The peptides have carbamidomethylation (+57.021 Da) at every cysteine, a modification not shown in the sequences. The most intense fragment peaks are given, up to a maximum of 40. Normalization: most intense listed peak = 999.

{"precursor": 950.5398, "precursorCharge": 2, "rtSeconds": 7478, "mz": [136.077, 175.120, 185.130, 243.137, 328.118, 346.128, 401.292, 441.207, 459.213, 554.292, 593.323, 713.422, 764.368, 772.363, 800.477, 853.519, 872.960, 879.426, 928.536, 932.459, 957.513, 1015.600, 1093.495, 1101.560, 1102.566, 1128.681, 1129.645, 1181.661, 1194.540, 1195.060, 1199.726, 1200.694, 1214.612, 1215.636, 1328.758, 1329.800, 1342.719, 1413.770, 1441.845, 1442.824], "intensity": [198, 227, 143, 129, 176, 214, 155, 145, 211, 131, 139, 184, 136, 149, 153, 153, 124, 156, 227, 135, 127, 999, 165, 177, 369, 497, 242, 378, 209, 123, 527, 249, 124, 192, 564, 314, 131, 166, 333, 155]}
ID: ESEILEAISQNSVVIIR
Confidence in the match: 99%
Elemental formula: C82H142N22O29
Theoretical neutral mass: 1899.0313 Da
Precursor error: +17.7 ppm
Matched intensity: 51%
Bonds covered: 9 of 16
From protein: ATP-dependent RNA helicase A (DHX9, Q08211)
Organism: Homo sapiens
Termini: one end was not made by the enzyme
Order not shown by the fragments: E1-E3, S9-N11, S12-V14
Labelled peaks:
y1+: 175.120
int(AI): 185.130
int(EI): 243.137
b3-H2O+: 328.118
b3+: 346.128
y3+: 401.292
b4-H2O+: 441.207
b4+: 459.213
b5-H2O+: 554.292
b7+: 772.363
y9+: 1015.600
y10+: 1128.681
y11+: 1199.726
b11+: 1214.612
y12+: 1328.758
y13+: 1441.845

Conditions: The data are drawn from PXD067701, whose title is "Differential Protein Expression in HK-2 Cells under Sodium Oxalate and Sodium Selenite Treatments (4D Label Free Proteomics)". This one is from Homo sapiens. Experimental condition: strain: HK-2; material: cells; treatment: sodium oxalate. The proteins had been digested by trypsin. Instrument: Q Exactive (fragmentation by HCD).